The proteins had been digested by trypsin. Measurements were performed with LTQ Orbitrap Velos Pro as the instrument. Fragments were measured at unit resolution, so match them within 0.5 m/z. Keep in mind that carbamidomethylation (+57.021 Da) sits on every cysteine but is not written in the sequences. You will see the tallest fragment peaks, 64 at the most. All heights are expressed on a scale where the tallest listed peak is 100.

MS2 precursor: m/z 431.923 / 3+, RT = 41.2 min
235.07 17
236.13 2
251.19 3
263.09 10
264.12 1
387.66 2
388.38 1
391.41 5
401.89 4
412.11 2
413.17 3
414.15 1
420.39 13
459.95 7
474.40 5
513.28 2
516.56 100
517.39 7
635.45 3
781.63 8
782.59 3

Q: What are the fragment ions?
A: 474.40 -> y4+, 781.63 -> y7+, 391.41 -> y7++, 459.95 -> y8++, 516.56 -> y9++, 263.09 -> b2+, 513.28 -> b4+, 401.89 -> b7-H2O++, 235.07 -> a2+, 782.59 -> y7+ iso1

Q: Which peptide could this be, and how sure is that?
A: DFLHPPITLLK (high)

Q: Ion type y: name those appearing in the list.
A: y4, y7, y8 and y9.

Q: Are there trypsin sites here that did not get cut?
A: No missed cleavages.

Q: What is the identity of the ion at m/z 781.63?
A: m/z 781.63 represents y7+, namely the last 7 residues (PPITLLK), charge 1+.

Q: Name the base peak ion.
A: That peak, m/z 516.56, is y9++: the last 9 residues (LHPPITLLK), charge 2+.